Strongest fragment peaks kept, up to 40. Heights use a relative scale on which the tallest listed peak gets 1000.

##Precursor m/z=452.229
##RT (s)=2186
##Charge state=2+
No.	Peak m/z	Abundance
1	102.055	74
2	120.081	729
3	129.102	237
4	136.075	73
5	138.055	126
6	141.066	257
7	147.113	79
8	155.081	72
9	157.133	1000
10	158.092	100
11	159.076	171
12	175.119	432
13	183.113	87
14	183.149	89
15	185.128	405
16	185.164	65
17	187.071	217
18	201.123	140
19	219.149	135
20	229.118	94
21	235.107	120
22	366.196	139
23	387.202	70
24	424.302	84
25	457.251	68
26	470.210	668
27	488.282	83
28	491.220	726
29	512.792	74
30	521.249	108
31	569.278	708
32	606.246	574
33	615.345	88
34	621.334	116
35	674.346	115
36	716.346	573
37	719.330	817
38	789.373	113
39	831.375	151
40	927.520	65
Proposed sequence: AILDGSGDR
P(correct): 99%
PTMs: none
Elemental formula: C36H62N12O15
Calculated mass: 902.4458 Da
Backbone bonds with an ion: 4 of 8
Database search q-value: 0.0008
Precursor neutral mass: 902.443 Da
Peak identities: 157.133: a(2)+ | 719.330: y(7)+ | 491.220: y(5)+ | 606.246: y(6)+ | 175.119: y(1)+ | 185.128: b(2)+ | 201.123: int. LD-CO | 158.092: y(1)-NH3+ | 229.118: int. LD

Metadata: Proteolytic enzyme: trypsin. Source instrument: Q Exactive HF.